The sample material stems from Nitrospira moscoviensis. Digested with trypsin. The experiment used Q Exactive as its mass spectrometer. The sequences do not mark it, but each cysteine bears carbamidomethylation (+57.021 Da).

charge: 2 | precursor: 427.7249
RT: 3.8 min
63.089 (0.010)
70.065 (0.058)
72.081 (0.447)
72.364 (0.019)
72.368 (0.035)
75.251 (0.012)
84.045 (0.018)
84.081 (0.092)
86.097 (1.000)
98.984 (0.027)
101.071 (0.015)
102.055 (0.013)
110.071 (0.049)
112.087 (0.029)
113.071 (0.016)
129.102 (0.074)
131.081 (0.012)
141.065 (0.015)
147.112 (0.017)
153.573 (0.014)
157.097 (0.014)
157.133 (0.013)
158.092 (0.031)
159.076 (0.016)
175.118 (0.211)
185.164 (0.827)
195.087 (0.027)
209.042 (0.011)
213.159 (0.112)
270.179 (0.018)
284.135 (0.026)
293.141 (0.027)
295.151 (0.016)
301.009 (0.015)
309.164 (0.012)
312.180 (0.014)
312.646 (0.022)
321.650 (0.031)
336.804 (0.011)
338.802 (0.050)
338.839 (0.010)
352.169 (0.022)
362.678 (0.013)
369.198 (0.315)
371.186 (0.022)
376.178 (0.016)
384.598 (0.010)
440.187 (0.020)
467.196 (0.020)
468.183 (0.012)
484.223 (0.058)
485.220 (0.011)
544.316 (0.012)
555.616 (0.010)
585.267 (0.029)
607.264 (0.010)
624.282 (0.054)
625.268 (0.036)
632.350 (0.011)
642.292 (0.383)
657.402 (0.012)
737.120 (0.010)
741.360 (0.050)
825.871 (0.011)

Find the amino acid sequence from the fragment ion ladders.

The neutral mass of the precursor (m/z 427.7249, 2+) is 853.435 Da.

y ions, from the C-terminus, starting at water plus a proton (19.018):
y1 175.118: +156.100 = R
y2 312.180: +137.062 = H
y3 369.198: +57.018 = G
y4 484.223: +115.025 = D
y5 585.267: +101.044 = T
y6 642.292: +57.025 = G
y7 741.360: +99.068 = V
Remainder from the last y ion to MH+: 113.08 = L/I

Take a proton (1.007) as the start and read the b series from the N-terminus:
b2 213.159: +212.152 = tentatively L/I + V, order unknown
b3 270.179: +57.020 = G

The peptide assignment is LVGTDGHR, for which the calculated mass is 853.441 Da. These steps cannot tell L from I.

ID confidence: confident, 99%
Fragment ions: 72.081 V immonium, 86.097 L/I immonium, 110.071 H immonium, 112.087 R-NH3 immonium, 129.102 internal-VG-CO, 131.081 internal-GT-CO, 141.065 internal-GT-H2O, 157.097 internal-VG, 158.092 y1-NH3, 159.076 internal-GT, 175.118 y1, 185.164 a2, 195.087 internal-GH, 213.159 b2, 270.179 b3, 284.135 y5-H2O(2+), 293.141 y5(2+), 295.151 y2-NH3, 312.180 y2, 312.646 y6-H2O(2+), 321.650 y6(2+), 352.169 y3-NH3, 369.198 y3, 371.186 y7(2+), 467.196 y4-NH3, 484.223 y4, 585.267 y5, 624.282 y6-H2O, 625.268 y6-NH3, 642.292 y6, 741.360 y7